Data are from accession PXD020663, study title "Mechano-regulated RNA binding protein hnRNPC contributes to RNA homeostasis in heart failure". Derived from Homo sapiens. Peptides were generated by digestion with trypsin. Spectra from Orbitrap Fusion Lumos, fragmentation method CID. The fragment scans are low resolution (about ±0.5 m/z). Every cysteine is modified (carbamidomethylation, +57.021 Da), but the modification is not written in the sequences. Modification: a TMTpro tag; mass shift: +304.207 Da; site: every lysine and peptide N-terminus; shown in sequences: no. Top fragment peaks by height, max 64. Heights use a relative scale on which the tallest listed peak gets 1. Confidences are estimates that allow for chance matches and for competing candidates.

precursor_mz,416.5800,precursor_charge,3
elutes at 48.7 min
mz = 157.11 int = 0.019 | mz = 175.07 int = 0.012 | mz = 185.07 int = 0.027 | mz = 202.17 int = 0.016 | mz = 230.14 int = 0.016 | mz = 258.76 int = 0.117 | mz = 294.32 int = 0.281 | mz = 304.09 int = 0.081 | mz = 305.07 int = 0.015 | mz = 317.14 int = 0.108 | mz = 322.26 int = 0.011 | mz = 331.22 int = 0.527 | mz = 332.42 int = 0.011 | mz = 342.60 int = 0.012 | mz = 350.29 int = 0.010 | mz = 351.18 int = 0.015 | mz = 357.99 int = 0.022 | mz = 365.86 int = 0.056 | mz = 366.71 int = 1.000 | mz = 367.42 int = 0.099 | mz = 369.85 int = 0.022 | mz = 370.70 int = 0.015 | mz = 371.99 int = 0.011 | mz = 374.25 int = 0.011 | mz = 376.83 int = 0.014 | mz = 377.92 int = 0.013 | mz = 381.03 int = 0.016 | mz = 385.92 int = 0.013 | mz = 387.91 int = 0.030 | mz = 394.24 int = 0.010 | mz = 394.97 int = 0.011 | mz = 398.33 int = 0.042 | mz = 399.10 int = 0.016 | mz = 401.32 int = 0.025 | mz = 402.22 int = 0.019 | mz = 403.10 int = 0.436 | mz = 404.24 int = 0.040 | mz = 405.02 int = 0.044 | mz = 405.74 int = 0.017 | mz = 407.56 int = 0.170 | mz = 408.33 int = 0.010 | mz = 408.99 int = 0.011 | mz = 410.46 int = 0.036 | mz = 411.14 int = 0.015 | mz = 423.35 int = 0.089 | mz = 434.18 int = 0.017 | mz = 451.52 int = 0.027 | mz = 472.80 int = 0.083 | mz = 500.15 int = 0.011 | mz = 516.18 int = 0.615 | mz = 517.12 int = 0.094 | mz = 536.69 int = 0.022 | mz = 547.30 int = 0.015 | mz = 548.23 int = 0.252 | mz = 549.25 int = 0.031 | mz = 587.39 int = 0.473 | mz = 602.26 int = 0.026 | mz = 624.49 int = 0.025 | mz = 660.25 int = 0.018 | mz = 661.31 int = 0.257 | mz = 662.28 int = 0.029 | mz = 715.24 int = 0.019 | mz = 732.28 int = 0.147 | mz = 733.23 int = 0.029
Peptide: ENIAIVER 0.99
Theoretical neutral mass: 1246.7206 Da | Matched intensity: 82% | Measured neutral mass: 1246.718 Da | Stretches of unproven order: E7-R8
Ion assignments: 366.71 b4^2, 516.18 y4, 331.22 b3^2, 587.39 y5, 403.10 y3, 294.32 y5^2, 661.31 b3, 548.23 b2, 407.56 y7^2, 732.28 b4, 258.76 y4^2, 517.12 y4+i, 423.35 b5^2, 472.80 b6^2, 304.09 y2, 404.24 y3+i, 549.25 b2+i, 733.23 b4+i, 662.28 b3+i